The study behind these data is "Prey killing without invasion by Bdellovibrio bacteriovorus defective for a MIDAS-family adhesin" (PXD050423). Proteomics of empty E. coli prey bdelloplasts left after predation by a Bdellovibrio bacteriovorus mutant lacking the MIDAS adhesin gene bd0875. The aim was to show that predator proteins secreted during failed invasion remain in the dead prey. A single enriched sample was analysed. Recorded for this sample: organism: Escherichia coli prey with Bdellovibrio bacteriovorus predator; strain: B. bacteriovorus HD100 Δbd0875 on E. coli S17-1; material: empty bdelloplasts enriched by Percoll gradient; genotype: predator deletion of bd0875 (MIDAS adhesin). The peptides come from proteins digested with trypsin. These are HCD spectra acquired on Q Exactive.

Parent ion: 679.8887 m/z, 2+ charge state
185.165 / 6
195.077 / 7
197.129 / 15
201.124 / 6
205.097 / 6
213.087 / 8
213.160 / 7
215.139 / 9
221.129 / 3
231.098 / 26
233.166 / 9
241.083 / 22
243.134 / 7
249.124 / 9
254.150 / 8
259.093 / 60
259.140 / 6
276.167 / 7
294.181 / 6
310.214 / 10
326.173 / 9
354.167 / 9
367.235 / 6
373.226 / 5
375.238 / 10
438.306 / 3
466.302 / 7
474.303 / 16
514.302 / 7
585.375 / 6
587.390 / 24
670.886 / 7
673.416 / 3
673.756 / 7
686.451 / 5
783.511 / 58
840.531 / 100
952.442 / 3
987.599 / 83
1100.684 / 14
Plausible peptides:
1. EEIFGPVLVVTR	secure
Molecular formula: C63H103N15O18
Order not shown by the fragments: T11-R12
Assignments:
m/z 185.17: internal VL-28
m/z 197.13: internal PV
m/z 201.12: internal VT
m/z 205.10: internal FG
m/z 213.16: internal VL
m/z 215.14: internal EI-28
m/z 231.10: a2
m/z 241.08: b2-18
m/z 243.13: internal EI
m/z 254.15: internal GPV
m/z 259.09: b2
m/z 259.14: y2-17
m/z 276.17: y2
m/z 310.21: internal PVL
m/z 354.17: b3-18
m/z 367.24: internal GPVL
m/z 375.24: y3
m/z 474.30: y4
m/z 587.39: y5
m/z 670.89: parent-18^2
m/z 686.45: y6
m/z 783.51: y7
m/z 840.53: y8
m/z 987.60: y9
m/z 1100.68: y10